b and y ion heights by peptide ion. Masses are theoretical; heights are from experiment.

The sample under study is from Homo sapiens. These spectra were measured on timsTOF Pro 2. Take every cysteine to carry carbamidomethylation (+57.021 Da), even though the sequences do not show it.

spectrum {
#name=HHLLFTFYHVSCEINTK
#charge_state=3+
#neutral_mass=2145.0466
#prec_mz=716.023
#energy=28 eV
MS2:
530.274, 489 b8(2+)
598.804, 999 b9(2+)
604.330, 446 y5
749.853, 501 y12(2+)
823.388, 484 y13(2+)
851.393, 364 y7
892.932, 635 b14(2+)
896.478, 424 b7
936.472, 583 y15(2+)
950.461, 424 y8
1059.541, 570 b8
1087.520, 360 y9
}

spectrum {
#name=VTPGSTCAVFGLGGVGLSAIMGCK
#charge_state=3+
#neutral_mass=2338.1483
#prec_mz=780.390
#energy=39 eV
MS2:
307.143, 448 y2
364.165, 437 y3
495.205, 459 y4
546.781, 416 y11(2+)
608.289, 265 y5
679.327, 340 y6
703.308, 551 b7
733.878, 551 y15(2+)
766.359, 599 y7
774.345, 448 b8
873.413, 108 b9
879.443, 367 y8
936.464, 999 y9
1020.482, 248 b10
1035.533, 302 y10
1070.023, 524 y22(2+)
1077.503, 308 b11
1092.554, 383 y11
1149.575, 464 y12
1190.587, 400 b12
1262.660, 194 y13
1304.630, 346 b14
1319.681, 356 y14
1460.720, 248 b16
1466.749, 578 y15
}

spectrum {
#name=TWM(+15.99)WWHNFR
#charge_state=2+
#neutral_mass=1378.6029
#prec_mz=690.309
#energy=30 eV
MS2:
288.134, 999 b2
435.170, 378 b3
436.230, 591 y3
573.289, 708 y4
621.249, 241 b4
759.369, 344 y5
807.328, 408 b5
944.387, 174 b6
945.448, 297 y6
1058.430, 257 b7
1092.483, 411 y7
}

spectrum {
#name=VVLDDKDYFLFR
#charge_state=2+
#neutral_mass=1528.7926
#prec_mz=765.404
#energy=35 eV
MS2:
312.228, 778 b3
322.187, 636 y2
427.255, 825 b4
435.271, 531 y3
542.282, 400 b5
582.340, 452 y4
670.377, 799 b6
745.403, 463 y5
785.404, 668 b7
860.430, 999 y6
988.525, 368 y7
1095.536, 442 b9
1103.552, 479 y8
1208.620, 373 b10
1218.579, 568 y9
1331.663, 137 y10
1355.688, 426 b11
}

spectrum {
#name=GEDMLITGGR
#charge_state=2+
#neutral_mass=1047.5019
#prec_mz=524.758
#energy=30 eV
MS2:
302.098, 999 b3
390.210, 462 y4
503.294, 389 y5
546.223, 166 b5
616.378, 666 y6
747.418, 296 y7
862.445, 472 y8
}

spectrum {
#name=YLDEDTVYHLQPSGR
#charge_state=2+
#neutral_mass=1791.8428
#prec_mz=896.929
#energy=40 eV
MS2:
416.225, 940 y4
521.224, 999 b4
544.284, 512 y5
657.368, 403 y6
794.427, 646 y7
836.367, 403 b7
957.490, 428 y8
1056.558, 739 y9
1157.606, 353 y10
1272.633, 218 y11
1377.632, 588 b11
1516.703, 369 y13
}

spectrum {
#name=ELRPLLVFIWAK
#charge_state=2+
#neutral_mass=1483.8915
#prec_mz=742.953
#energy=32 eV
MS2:
404.229, 339 y3
609.372, 798 b5
821.524, 999 b7
968.593, 449 b8
1081.677, 697 b9
1086.671, 843 y9
}

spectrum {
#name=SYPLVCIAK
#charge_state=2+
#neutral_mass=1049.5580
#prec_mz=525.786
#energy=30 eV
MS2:
251.103, 191 b2
331.234, 260 y3
491.265, 371 y4
590.333, 999 y5
703.417, 611 y6
800.470, 777 y7
}